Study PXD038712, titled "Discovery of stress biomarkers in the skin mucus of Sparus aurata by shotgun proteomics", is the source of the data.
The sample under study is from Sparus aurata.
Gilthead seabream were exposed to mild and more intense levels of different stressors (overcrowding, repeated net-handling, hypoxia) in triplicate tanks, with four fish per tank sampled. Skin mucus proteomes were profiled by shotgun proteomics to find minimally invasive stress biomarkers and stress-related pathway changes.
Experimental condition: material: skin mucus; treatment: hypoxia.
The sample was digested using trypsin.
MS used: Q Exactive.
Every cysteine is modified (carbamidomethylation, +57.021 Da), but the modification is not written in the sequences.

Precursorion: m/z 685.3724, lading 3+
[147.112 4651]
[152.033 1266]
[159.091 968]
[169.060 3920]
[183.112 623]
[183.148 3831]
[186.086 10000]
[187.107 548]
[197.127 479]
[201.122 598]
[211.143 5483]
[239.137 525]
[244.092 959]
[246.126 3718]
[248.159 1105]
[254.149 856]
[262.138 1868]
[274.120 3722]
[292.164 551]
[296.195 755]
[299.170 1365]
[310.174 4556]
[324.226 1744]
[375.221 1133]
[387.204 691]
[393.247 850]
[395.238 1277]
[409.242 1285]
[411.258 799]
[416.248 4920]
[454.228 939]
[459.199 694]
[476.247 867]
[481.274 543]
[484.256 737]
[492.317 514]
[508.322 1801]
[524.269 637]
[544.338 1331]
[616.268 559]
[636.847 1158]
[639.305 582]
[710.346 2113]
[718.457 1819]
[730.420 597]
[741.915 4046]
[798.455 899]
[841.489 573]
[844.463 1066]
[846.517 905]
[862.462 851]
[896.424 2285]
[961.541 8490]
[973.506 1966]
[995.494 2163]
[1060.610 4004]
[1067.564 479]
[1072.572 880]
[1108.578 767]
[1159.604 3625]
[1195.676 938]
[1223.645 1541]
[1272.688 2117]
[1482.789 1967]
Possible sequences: {"GQICLPIISVENWKPATK": "99%"}
Theoretical neutral mass: 2053.1030 Da; Precursor mass error: -3.7 ppm; Explained intensity: 41%; Bonds covered: 14 of 17; Protein's organism: Sparus aurata; Neutral mass: 2053.095 Da
Matched peaks: 147.112 is y1 | 248.159 is y2 | 416.248 is y4 | 544.338 is y5 | 730.420 is y6 | 844.463 is y7 | 973.506 is y8 | 1072.572 is y9 | 1159.604 is y10 | 1272.688 is y11 | 636.847 is y11++ | 741.915 is y13++ | 798.455 is y14++ | 186.086 is b2 | 299.170 is b3 | 459.199 is b4 | 169.060 is b2-NH3 | 324.226 is int LPI | 387.204 is int ICL | 411.258 is int PIIS | 484.256 is int ICLP | 159.091 is immonium W